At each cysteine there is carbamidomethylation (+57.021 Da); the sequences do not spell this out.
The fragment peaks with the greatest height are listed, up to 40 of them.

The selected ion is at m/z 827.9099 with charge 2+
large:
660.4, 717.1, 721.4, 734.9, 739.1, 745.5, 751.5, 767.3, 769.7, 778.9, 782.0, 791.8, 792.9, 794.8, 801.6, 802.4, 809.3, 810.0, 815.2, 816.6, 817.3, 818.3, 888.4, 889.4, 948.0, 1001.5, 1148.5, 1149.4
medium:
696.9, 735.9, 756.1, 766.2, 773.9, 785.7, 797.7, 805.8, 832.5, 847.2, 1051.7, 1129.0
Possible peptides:
* YVN[Deamidated]EFLAPALCTQK, fair
Peak annotations: 696.9 (y12 2+); 767.3 (b6); 817.3 (y7); 818.3 (y7 13C); 888.4 (y8); 889.4 (y8 13C); 1001.5 (y9); 1148.5 (y10); 1149.4 (y10 13C)

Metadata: The proteins had been digested by trypsin. Fragmentation by CID. Fragment m/z values are accurate only to about 0.5.